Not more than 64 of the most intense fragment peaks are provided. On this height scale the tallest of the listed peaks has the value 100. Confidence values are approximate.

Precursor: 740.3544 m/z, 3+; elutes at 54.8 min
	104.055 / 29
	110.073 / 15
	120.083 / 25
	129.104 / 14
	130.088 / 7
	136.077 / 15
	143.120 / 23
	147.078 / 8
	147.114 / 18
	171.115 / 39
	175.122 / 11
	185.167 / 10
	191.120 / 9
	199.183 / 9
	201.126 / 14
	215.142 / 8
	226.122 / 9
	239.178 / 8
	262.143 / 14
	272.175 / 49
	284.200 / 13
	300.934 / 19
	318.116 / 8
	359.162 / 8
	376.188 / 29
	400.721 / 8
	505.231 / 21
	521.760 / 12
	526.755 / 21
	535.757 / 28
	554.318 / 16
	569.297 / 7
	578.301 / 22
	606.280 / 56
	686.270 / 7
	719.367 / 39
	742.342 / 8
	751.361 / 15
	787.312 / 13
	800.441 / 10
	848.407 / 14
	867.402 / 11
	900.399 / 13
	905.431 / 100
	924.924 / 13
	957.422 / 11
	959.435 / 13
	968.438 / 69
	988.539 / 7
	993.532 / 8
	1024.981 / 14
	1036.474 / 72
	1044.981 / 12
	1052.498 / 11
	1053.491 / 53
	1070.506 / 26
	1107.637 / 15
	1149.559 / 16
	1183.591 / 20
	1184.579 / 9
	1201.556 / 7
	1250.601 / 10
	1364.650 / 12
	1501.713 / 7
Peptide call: LGISDTMHNTLMGELTENDK
How sure: 90%
Theoretical neutral mass: 2218.0246 Da; Intensity explained: 73%; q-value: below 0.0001; Order taken from the database: T6-M7
Fragment ions: 147.114 (y1), 262.143 (y2), 376.188 (y3), 505.231 (y4), 606.280 (y5), 719.367 (y6), 848.407 (y7), 905.431 (y8), 1036.474 (y9), 1149.559 (y10), 1250.601 (y11), 1364.650 (y12), 1501.713 (y13), 751.361 (y13(2+)), 867.402 (y15(2+)), 924.924 (y16(2+)), 968.438 (y17(2+)), 1024.981 (y18(2+)), 1053.491 (y19(2+)), 171.115 (b2), 284.200 (b3), 1070.506 (b10), 535.757 (b10(2+)), 1183.591 (b11), 129.104 (y1-H2O), 130.088 (y1-NH3), 359.162 (y3-NH3), 959.435 (y17-H2O(2+)), 1044.981 (y19-NH3(2+)), 569.297 (b6-H2O), 1052.498 (b10-H2O), 526.755 (b10-H2O(2+)), 742.342 (b14-NH3(2+)), 143.120 (a2), 201.126 (int IS), 215.142 (int TL), 318.116 (int MGE), 104.055 (imm(M)), 110.073 (imm(H))

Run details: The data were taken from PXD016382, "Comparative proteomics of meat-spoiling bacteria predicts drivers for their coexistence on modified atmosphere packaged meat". Sample conditions: material: bacterial cells; medium: meat simulation medium; time: exponential growth phase. Digest: trypsin. Fragmentation by HCD; spectra measured on Q Exactive HF-X.